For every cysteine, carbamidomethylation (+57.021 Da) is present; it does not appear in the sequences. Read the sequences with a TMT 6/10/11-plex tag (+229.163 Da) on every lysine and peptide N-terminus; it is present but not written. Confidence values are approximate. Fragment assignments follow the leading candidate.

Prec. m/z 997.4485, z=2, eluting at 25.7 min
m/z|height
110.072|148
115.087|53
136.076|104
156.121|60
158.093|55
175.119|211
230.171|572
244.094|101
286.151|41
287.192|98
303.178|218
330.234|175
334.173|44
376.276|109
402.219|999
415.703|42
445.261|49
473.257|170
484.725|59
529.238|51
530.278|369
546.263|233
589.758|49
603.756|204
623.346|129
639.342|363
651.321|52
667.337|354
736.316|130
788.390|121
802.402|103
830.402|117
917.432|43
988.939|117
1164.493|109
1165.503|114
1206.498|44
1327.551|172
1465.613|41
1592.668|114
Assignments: 175.12 [y1], 303.18 [y3], 546.26 [y5], 788.39 [y7], 1164.49 [y10], 1327.55 [y11], 1592.67 [y14], 287.19 [b1], 402.22 [b2], 473.26 [b3], 530.28 [b4], 667.34 [b5], 830.40 [b6], 917.43 [b7], 1206.50 [b9], 603.76 [b9^2], 158.09 [y1-17], 286.15 [y3-17], 529.24 [y5-17], 445.26 [a3], 639.34 [a5], 802.40 [a6], 988.94 [precursor-17^2], 244.09 [internal-EN], 110.07 [H immonium], 136.08 [Y immonium], 230.17 [intact tag], 1165.50 [y10 isotope]
Plausible peptides:
  GDAGHYSCEIENEAGR: 99%
Mods: only the fixed ones
Calculated mass: 1992.8799 Da
Bond coverage: 11 of 15
Protein: Titin (Ttn, A2ASS6)

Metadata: This one is from Mus musculus. Peptides were generated by digestion with trypsin. Instrument = Q Exactive; fragmentation = HCD.